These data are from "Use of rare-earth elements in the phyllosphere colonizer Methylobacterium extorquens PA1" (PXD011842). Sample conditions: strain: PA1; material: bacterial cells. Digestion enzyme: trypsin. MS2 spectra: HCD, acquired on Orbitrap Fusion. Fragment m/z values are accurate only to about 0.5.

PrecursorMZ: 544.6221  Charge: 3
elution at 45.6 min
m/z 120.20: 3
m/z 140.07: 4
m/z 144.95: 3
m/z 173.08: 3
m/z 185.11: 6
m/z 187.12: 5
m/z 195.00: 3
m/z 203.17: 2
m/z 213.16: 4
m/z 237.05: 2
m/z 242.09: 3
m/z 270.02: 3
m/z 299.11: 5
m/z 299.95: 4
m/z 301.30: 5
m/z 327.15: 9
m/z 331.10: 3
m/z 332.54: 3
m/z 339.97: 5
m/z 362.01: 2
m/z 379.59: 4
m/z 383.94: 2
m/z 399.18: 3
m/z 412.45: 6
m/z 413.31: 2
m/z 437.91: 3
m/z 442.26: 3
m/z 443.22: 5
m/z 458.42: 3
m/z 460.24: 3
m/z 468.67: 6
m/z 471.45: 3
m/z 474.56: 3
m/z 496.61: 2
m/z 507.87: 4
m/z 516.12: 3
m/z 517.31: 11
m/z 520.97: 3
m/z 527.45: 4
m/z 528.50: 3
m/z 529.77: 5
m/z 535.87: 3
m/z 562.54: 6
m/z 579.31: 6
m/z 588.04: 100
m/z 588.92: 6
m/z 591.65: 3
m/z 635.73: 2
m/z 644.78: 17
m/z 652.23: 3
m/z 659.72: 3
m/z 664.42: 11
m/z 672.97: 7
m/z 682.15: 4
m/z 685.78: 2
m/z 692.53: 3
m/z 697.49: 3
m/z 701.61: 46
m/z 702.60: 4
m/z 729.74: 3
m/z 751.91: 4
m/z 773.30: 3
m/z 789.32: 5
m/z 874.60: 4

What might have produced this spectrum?
ETGGLSGRPLFGPSTR (prob. 99%)

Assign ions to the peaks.
  460.24 y(4)
  517.31 y(5)
  664.42 y(6)
  874.60 y(8)
  588.04 y(11)(2+)
  644.78 y(12)(2+)
  701.61 y(14)(2+)
  327.15 b(4)-18
  120.20 imm(F)

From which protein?
Dihydroorotate dehydrogenase (quinone) (pyrD, A0AAX3WQ63), residues 257 to 272.

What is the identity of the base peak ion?
The annotation at m/z 588.04 is y(11)(2+), which stands for the last 11 residues (SGRPLFGPSTR), charge 2+.

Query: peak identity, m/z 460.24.
Ion: y(4). m/z: 460.24. Corresponds to the last 4 residues (PSTR), charge 1+.